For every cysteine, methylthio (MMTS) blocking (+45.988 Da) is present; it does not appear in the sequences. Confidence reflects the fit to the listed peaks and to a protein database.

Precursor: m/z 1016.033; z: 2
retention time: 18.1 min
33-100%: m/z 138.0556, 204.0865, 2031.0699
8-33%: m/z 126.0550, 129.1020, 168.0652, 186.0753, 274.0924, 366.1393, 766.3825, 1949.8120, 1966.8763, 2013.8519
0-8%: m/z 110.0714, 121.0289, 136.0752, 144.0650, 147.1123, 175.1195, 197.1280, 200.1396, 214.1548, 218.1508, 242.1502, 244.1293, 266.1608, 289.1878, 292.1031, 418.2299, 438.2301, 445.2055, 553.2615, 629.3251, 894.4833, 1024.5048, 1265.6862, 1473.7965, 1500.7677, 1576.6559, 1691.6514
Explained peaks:
- 110.0714: imm H
- 129.1020: y1-18
- 136.0752: imm Y
- 147.1123: y1
- 200.1396: y2-18
- 218.1508: y2
- 289.1878: y3
- 418.2299: y4
- 445.2055: b4
- 629.3251: b6
- 766.3825: b7
- 894.4833: b8
- 1024.5048: y8
- 1265.6862: y10
- 1473.7965: y12
- 1500.7677: b12
- 2031.0699: parent
Match: SDKNLAHKIW(ox)QYLEAAK, outside chance; else SDKNLAHKIW(ox)QYIEAAK, outside chance
These differ only by I and L, which have the same mass.
Observed mass: 2030.051 Da

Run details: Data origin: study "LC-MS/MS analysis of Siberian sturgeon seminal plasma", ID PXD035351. Derived from Acipenser baerii. Sample conditions: material: seminal plasma; treatment: LH-RH injection. Digestion protease: trypsin. Note that the instrument was Orbitrap Exploris 480.